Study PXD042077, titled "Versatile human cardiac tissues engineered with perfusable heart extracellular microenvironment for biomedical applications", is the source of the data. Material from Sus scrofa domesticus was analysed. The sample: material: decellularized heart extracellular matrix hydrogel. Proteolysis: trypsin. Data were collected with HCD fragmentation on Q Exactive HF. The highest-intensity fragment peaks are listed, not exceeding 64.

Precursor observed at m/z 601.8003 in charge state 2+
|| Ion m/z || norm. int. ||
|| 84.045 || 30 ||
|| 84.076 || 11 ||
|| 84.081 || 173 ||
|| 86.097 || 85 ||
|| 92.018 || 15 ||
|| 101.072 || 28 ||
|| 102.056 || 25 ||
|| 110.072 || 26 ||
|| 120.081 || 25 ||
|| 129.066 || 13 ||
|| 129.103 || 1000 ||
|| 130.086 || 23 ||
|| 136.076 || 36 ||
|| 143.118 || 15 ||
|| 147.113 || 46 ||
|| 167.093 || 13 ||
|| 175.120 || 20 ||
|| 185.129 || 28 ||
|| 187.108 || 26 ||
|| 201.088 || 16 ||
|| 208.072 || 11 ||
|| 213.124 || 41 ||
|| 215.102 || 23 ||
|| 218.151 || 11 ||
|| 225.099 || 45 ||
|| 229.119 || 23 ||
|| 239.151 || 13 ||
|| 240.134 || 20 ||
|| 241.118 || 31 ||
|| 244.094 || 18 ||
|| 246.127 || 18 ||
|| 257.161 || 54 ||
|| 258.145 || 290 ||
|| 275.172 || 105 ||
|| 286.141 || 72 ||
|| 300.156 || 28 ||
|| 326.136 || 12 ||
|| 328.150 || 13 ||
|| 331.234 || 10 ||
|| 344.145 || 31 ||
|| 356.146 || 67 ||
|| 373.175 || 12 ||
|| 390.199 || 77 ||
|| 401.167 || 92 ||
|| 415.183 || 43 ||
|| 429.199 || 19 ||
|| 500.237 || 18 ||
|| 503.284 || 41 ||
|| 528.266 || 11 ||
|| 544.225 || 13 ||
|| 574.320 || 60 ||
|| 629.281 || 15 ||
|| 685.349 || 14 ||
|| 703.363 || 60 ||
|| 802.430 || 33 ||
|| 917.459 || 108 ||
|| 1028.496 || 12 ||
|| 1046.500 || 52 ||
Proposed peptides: {"[Carbamidomethyl]-VEDVEALDQK": "good"}
Modifications: carbamidomethylation on the N-terminus
Formula: C50H83N13O21
Theoretical neutral mass: 1201.5826 Da
Error: +2.8 ppm
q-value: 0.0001
Observed mass: 1201.586 Da
Stretches of unproven order: none
Interpreted peaks:
- 84.045: immonium E-H2O
- 84.081: immonium K-NH3
- 86.097: immonium L/I
- 101.072: immonium Q
- 102.056: immonium E
- 129.103: a1
- 130.086: y1-NH3
- 147.113: y1
- 185.129: int AL
- 187.108: int DV-CO
- 201.088: int EA
- 215.102: int DV
- 229.119: int VE
- 244.094: int DQ
- 257.161: y2-H2O
- 258.145: a2
- 275.172: y2
- 286.141: b2
- 300.156: int VEA
- 326.136: int EDV-H2O
- 344.145: int EDV
- 373.175: a3
- 390.199: y3
- 401.167: b3
- 415.183: int DVEA
- 429.199: int EALD
- 500.237: b4
- 503.284: y4
- 574.320: y5
- 629.281: b5
- 685.349: y6-H2O
- 703.363: y6
- 802.430: y7
- 917.459: y8
- 1028.496: y9-H2O
- 1046.500: y9